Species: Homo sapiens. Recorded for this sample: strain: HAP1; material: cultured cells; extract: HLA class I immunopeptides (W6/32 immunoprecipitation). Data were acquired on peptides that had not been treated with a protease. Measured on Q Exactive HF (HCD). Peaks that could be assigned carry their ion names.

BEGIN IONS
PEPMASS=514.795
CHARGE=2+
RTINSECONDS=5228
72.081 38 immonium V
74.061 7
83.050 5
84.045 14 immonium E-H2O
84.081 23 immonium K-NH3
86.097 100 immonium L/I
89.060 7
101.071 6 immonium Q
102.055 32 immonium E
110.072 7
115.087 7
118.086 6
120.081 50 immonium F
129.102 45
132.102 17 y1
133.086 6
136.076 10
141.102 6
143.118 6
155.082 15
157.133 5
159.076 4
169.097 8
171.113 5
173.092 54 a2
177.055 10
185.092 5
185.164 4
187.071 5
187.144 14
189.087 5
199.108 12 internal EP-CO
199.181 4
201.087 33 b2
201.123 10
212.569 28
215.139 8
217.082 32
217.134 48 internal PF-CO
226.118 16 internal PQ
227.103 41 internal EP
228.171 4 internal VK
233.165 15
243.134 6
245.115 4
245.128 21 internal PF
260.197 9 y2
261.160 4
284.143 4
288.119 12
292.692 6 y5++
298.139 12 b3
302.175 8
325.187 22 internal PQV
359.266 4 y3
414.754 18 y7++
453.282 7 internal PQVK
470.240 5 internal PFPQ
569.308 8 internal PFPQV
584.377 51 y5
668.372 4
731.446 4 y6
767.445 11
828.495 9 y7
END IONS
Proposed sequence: AEPFPQVKL [99%]
Protein match: Serine/threonine-protein kinase D3 (PRKD3, O94806); Observed mass: 1027.575 Da